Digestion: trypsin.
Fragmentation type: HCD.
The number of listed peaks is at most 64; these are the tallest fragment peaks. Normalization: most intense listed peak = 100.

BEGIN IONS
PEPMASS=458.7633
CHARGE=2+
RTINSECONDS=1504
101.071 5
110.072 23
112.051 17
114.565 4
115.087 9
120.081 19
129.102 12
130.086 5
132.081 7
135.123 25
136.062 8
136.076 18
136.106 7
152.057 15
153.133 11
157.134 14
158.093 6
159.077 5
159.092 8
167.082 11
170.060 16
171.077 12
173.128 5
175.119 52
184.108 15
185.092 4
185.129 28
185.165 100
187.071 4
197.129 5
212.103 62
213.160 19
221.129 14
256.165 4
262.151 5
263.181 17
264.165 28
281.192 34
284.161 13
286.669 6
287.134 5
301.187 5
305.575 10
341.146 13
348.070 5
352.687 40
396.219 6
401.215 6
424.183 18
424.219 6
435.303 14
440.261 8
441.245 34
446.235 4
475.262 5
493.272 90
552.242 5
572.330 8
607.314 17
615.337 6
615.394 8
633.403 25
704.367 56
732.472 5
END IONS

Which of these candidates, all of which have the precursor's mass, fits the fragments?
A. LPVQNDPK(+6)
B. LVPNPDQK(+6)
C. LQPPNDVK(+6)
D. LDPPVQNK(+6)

Answer: B
Matches among the b and y ions: 2 for A, 8 for B, 1 for C and 1 for D.

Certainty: near certain
Identified fragments: 101.071 is imm(Q), 135.123 is y1-H2O, 136.106 is y1-NH3, 153.133 is y1, 185.165 is a2, 213.160 is b2, 263.181 is y2-H2O, 264.165 is y2-NH3, 281.192 is y2, 341.146 is internal PDQ, 352.687 is y6^2, 396.219 is y3, 424.183 is internal PNPD, 475.262 is y4-H2O, 493.272 is y4, 552.242 is internal PNPDQ, 607.314 is y5, 704.367 is y6